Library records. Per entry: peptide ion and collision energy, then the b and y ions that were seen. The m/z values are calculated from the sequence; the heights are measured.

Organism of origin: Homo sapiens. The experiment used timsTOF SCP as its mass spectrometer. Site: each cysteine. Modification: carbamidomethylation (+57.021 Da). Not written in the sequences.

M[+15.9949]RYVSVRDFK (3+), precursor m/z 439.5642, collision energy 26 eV
(294.18 616) y_2|(304.14 517) b_2|(376.21 569) y_6 2+
(425.74 389) y_7 2+|(467.21 470) b_3|(512.26 999) b_8 2+
(565.31 221) y_4|(585.79 302) b_9 2+|(653.31 320) b_5
(664.38 279) y_5|(751.41 395) y_6|(752.38 349) b_6

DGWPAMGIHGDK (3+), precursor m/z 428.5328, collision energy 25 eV
(359.14 517) b_3|(379.19 999) y_7 2+|(456.22 578) y_4
(463.23 522) y_9 2+|(569.30 494) y_5|(626.33 606) y_6
(757.37 651) y_7|(828.40 387) y_8

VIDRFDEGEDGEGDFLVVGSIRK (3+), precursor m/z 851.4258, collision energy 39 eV
(330.21 310) y_6 2+|(436.29 999) y_8 2+|(509.82 923) y_9 2+
(560.35 510) y_5|(567.34 627) y_10 2+|(588.76 475) b_10 2+
(595.85 523) y_11 2+|(617.27 717) b_11 2+|(631.36 531) b_5
(659.42 785) y_6|(681.79 620) b_12 2+|(688.88 641) y_13 2+
(746.38 930) b_6|(758.49 489) y_7|(767.82 475) b_14 2+
(839.43 455) y_16 2+|(841.35 489) b_15 2+|(871.57 517) y_8
(875.43 523) b_7|(897.89 69) b_16 2+|(932.45 262) b_8

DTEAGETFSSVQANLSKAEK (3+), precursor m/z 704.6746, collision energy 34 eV
(346.12 999) b_3|(347.19 513) y_3|(417.16 811) b_4
(474.18 123) b_5|(475.29 513) y_4|(562.32 344) y_5
(587.82 590) y_11 2+|(631.34 753) y_12 2+|(675.40 765) y_6
(704.27 655) b_7|(704.88 525) y_13 2+|(755.40 753) y_14 2+
(789.45 337) y_7|(819.92 649) y_15 2+|(848.43 603) y_16 2+
(860.48 370) y_8|(883.95 623) y_17 2+|(918.93 986) b_18 2+
(948.47 571) y_18 2+|(988.54 162) y_9|(1174.64 493) y_11

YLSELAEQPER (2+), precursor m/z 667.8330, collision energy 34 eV
(277.15 807) b_2|(364.19 688) b_3|(401.21 859) y_3
(493.23 577) b_4|(529.27 999) y_4|(658.32 422) y_5
(729.35 681) y_6|(806.39 370) b_7|(842.44 429) y_7
(971.48 237) y_8|(1058.51 888) y_9

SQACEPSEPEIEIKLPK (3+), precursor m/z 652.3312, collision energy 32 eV
(357.25 683) y_3|(420.78 999) y_7 2+|(447.17 139) b_4
(533.83 923) y_9 2+|(576.21 487) b_5|(673.26 664) b_6
(690.39 797) y_12 2+|(727.47 310) y_6|(834.93 797) y_14 2+
(840.56 506) y_7|(870.45 512) y_15 2+|(969.60 626) y_8

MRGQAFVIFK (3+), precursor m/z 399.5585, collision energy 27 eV
(294.18 950) y_2|(345.17 554) b_3|(346.17 890) b_6 2+
(407.27 999) y_3|(473.23 594) b_4|(506.33 583) y_4
(544.27 406) b_5|(653.40 761) y_5|(691.33 445) b_6

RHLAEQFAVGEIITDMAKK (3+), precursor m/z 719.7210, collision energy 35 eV
(407.25 588) b_3|(441.73 999) b_7 2+|(477.25 903) b_8 2+
(478.29 573) b_4|(524.79 566) y_9 2+|(553.30 617) y_10 2+
(607.33 250) b_5|(693.36 639) y_6|(735.39 800) b_6
(806.44 235) y_7|(882.46 478) b_7|(919.53 389) y_8
(953.50 441) b_8|(1048.57 330) y_9

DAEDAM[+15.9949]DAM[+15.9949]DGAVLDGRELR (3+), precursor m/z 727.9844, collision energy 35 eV
(288.20 273) y_2|(315.69 568) y_5 2+|(316.11 314) b_3
(417.25 209) y_3|(429.74 425) y_7 2+|(431.14 520) b_4
(479.28 304) y_8 2+|(502.18 200) b_5|(543.31 612) y_10 2+
(600.82 260) y_11 2+|(630.37 187) y_5|(649.21 235) b_6
(674.34 346) y_12 2+|(709.86 276) y_13 2+|(764.24 308) b_7
(767.37 431) y_14 2+|(835.28 155) b_8|(840.89 149) y_15 2+
(876.41 999) y_16 2+|(933.92 425) y_17 2+|(957.55 168) y_8
(998.44 231) y_18 2+